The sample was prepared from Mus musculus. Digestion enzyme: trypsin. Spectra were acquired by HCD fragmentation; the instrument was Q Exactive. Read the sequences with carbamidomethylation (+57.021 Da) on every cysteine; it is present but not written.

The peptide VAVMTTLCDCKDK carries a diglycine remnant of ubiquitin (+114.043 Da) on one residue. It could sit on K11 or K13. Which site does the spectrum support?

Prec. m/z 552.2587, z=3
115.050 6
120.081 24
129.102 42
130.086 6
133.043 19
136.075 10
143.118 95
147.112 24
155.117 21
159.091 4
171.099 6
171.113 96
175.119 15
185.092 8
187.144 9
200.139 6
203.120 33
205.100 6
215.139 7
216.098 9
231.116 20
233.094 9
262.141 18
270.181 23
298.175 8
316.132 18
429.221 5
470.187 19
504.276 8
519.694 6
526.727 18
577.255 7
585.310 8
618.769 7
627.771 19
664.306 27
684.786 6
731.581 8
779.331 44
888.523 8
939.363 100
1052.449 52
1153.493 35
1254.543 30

A fit to y1 at 147.112 and y2 at 262.141 is obtained with K11 and not with K13. K11 bears the modification, and the peptide is VAVMTTLCDCK(gg)DK.

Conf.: confident, 99%
Assigned peaks: y1-H2O (129.102), y1-NH3 (130.086), C(cam) immonium (133.043), a2 (143.118), y1 (147.112), b2 (171.113), internal TL-CO (187.144), internal VM-CO (203.120), internal MT-CO (205.100), internal TL (215.139), internal VM (231.116), internal MT (233.094), y2 (262.141), b3 (270.181), y6 2+ (470.187), y3 (504.276), y7 2+ (526.727), y8 2+ (577.255), b6-H2O (585.310), y9-H2O 2+ (618.769), y9 2+ (627.771), y4 (664.306), y10-NH3 2+ (684.786), y5 (779.331), y6 (939.363), y7 (1052.449), y8 (1153.493), y9 (1254.543)